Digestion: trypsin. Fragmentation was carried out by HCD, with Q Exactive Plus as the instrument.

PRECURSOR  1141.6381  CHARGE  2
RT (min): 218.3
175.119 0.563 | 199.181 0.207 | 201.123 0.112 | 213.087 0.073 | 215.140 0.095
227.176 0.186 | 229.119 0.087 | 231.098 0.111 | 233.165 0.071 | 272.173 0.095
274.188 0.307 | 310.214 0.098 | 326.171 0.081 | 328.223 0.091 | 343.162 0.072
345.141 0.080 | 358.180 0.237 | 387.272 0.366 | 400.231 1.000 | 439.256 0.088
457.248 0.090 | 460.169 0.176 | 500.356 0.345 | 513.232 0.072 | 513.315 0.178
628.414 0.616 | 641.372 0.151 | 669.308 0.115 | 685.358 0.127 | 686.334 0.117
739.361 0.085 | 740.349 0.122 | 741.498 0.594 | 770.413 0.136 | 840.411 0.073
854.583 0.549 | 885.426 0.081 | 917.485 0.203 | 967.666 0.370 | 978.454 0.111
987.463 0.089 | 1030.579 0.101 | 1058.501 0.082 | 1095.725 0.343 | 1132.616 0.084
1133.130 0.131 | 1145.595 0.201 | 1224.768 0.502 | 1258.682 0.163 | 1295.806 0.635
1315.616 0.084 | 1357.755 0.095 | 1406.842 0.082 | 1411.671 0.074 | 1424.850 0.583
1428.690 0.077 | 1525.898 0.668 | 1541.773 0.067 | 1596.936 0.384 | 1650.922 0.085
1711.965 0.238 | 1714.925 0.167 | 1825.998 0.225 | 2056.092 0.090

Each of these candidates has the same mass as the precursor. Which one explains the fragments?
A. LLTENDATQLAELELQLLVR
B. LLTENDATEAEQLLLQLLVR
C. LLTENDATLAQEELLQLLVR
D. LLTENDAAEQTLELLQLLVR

B, i.e. LLTENDATEAEQLLLQLLVR.

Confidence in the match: 99%
Assigned peaks: 175.119 (y1), 274.188 (y2), 387.272 (y3), 500.356 (y4), 628.414 (y5), 741.498 (y6), 854.583 (y7), 967.666 (y8), 1095.725 (y9), 1224.768 (y10), 1295.806 (y11), 1424.850 (y12), 1525.898 (y13), 1596.936 (y14), 1711.965 (y15), 1825.998 (y16), 2056.092 (y18), 227.176 (b2), 328.223 (b3), 686.334 (b6), 987.463 (b9), 1058.501 (b10), 1428.690 (b13), 1541.773 (b14), 1406.842 (y12-H2O), 310.214 (b3-H2O), 439.256 (b4-H2O), 669.308 (b6-NH3), 739.361 (b7-H2O), 740.349 (b7-NH3), 840.411 (b8-H2O), 1411.671 (b13-NH3), 199.181 (a2), 1133.130 (prec-NH3++), 213.087 (int TE-H2O), 215.140 (int LT), 231.098 (int TE), 345.141 (int TEN), 460.169 (int TEND)